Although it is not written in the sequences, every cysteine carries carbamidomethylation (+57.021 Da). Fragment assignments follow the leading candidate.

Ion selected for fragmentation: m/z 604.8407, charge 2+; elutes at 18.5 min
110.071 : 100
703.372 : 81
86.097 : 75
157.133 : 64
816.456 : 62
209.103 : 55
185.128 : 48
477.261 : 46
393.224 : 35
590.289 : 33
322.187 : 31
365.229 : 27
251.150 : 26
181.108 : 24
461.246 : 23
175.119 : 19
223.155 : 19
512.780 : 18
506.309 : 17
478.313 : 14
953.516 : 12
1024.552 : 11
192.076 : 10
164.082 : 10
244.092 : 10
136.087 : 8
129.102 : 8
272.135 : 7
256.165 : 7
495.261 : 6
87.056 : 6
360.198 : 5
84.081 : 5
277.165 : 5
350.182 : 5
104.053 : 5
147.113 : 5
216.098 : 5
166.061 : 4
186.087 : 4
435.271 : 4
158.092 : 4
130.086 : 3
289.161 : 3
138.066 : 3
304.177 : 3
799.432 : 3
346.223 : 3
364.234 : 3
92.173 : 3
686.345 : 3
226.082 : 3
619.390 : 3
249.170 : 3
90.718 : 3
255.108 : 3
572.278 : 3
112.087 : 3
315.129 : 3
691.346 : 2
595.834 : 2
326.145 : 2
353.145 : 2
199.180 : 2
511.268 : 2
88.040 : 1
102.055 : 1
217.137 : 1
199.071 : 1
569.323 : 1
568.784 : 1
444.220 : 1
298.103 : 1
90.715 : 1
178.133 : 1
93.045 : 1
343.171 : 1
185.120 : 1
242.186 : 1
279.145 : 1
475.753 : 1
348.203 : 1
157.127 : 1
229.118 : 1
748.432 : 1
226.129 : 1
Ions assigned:
175.119 y1+
289.161 y2+
360.198 y3+
461.246 y4+
590.289 y5+
703.372 y6+
816.456 y7+
953.516 y8+
477.261 y8++
1024.552 y9+
512.780 y9++
569.323 y10++
185.128 b2+
256.165 b3+
393.224 b4+
506.309 b5+
619.390 b6+
748.432 b7+
158.092 y1-NH3+
272.135 y2-NH3+
343.171 y3-NH3+
444.220 y4-NH3+
572.278 y5-H2O+
686.345 y6-NH3+
799.432 y7-NH3+
157.133 a2+
365.229 a4+
478.313 a5+
595.834 precursor-H2O++
181.108 internal AH-CO
186.087 internal AN
209.103 internal AH
223.155 internal HL-CO
251.150 internal HL
322.187 internal IAH
364.234 internal HLI
435.271 internal IAHL
86.097 imm L/I
87.056 imm N
102.055 imm E
110.071 imm H
112.087 imm R-NH3
Proposed peptide: AIAHLIETANR - 99%
Elemental formula: C52H89N17O16 | Theoretical neutral mass: 1207.6673 Da | Cleavages seen: 10 of 10 | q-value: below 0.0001 | From protein: Exported protein (VSAL_I2192, B6EIK7) | Position in protein: 80-90 | Species: Aliivibrio salmonicida | Precursor neutral mass: 1207.667 Da | Order not shown by the fragments: none

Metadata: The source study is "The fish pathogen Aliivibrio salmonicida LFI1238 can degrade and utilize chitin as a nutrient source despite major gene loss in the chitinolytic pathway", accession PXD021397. Organism: Aliivibrio salmonicida LFI1238. Sample details: strain: LFI1238; medium: minimal medium with 1% beta-chitin as sole carbon source; time: mid-exponential phase. The protease used was trypsin. Tandem mass spectra were obtained on Q Exactive by means of HCD fragmentation.